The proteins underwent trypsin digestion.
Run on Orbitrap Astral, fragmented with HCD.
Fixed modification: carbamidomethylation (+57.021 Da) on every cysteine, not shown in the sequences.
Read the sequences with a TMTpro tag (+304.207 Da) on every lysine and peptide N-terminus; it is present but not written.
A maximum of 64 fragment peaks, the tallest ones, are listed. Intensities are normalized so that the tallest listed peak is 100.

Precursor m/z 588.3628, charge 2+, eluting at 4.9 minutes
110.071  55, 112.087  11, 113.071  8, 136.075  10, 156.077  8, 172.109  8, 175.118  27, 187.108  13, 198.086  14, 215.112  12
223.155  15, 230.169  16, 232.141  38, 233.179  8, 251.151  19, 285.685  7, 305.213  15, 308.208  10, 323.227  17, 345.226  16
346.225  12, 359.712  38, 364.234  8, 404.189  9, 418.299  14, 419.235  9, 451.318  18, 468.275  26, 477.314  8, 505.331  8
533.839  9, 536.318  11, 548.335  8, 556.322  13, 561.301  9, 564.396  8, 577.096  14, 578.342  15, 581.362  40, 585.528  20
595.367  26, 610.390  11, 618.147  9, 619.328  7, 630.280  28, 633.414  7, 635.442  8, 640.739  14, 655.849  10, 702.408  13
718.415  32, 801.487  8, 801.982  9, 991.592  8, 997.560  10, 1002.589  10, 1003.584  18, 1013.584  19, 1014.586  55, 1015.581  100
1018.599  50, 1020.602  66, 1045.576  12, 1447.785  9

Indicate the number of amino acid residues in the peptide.
Its length is 7 residues.

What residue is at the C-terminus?
R, that is, arginine.

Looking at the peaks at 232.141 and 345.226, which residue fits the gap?
A gap of 113.085 fits leucine or isoleucine (L/I), residue mass 113.084.

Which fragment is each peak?
y1 +R: 175.118
y2 +G: 232.141
y3 +L: 345.226
y5 +HI: 595.367
b1 +Y: 468.275
b2 +I: 581.362
b3 +H: 718.415
y2-NH3: 215.112
y5-NH3: 578.342
internal IHI: 364.234
imm H: 110.071
imm R-NH3: 112.087
imm Y: 136.075
whole tag: 305.213

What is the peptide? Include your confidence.
YIHILGR
Assignment confidence: confident
Alternative assignments: -